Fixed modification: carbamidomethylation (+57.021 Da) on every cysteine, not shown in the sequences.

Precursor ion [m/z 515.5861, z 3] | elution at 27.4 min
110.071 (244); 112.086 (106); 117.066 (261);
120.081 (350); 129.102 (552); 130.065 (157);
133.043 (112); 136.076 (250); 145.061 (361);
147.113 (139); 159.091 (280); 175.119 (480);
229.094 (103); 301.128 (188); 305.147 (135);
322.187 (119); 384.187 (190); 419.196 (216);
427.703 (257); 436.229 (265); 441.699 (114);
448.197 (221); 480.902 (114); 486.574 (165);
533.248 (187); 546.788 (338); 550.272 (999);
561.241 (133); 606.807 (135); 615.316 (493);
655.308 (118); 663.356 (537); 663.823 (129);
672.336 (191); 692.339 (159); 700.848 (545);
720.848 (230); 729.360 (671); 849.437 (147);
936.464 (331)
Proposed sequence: SGGNHRSWLNNFR - 0.99
PTMs: none
Formula: C66H97N25O19
Calculated mass: 1543.7393 Da
Precursor mass error: -1.8 ppm
Order taken from the database: none
Annotation: 110.071 immonium H, 112.086 immonium R-17, 117.066 a2, 120.081 immonium F, 145.061 b2, 159.091 immonium W, 175.119 y1, 229.094 int(NN), 305.147 b6^2, 322.187 y2, 436.229 y3, 441.699 b8^2, 486.574 y12^3, 533.248 y4-17, 546.788 y8^2, 550.272 y4, 606.807 y9-17^2, 615.316 y9^2, 663.356 y5, 663.823 y10-17^2, 672.336 y10^2, 692.339 y11-17^2, 700.848 y11^2, 720.848 y12-17^2, 729.360 y12^2, 849.437 y6, 936.464 y7

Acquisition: Conditions of this sample: run type: standard. The fragmentation method was HCD. These are synthetic peptides, not a digest.